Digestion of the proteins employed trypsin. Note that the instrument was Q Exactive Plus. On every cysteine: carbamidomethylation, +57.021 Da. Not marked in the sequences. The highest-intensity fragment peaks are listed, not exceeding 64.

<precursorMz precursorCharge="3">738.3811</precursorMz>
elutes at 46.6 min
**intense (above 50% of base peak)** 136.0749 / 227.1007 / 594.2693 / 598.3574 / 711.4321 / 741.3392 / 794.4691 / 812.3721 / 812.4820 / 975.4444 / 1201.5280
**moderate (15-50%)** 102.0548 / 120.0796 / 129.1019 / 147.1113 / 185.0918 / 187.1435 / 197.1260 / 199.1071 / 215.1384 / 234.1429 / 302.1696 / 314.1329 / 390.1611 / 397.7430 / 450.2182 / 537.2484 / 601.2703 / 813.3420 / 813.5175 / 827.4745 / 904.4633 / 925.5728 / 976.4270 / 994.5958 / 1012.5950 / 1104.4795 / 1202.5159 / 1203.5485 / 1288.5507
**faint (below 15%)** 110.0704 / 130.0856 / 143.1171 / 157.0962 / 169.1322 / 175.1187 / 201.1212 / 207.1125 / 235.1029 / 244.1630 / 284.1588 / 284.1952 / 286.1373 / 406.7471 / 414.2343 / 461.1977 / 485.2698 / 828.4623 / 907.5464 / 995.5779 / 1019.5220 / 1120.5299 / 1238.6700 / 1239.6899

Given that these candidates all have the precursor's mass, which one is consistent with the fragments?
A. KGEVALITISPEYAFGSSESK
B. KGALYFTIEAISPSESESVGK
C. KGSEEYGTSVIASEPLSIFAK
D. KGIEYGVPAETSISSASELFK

Which one? A, KGEVALITISPEYAFGSSESK. Matched b and y ions stand at 20 for A, 1 for B, 1 for C and 1 for D.

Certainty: 0.99
Identified fragments: 102.0548 Imm-E; 120.0796 Imm-F; 129.1019 y1-H2O; 130.0856 y1-NH3; 136.0749 Imm-Y; 147.1113 y1; 157.0962 int. SP-CO; 185.0918 int. SP; 187.1435 int. IT-CO; 197.1260 int. IT-H2O; 199.1071 b4-NH3²⁺; 201.1212 int. IS; 215.1384 int. IT; 227.1007 int. PE; 234.1429 y2; 284.1588 int. TIS-H2O; 284.1952 int. VAL; 286.1373 int. GEV; 302.1696 int. TIS; 314.1329 int. SPE; 390.1611 int. PEY; 397.7430 b8-H2O²⁺; 406.7471 b8²⁺; 414.2343 b4; 450.2182 y4; 461.1977 int. PEYA; 485.2698 b5; 537.2484 y5; 594.2693 y6; 598.3574 b6; 601.2703 y11²⁺; 711.4321 b7; 741.3392 y7; 794.4691 b8-H2O; 812.3721 y8; 812.4820 b8; 907.5464 b9-H2O; 925.5728 b9; 975.4444 y9; 994.5958 b10-H2O; 995.5779 b10-NH3; 1012.5950 b10; 1104.4795 y10; 1201.5280 y11; 1238.6700 b12; 1288.5507 y12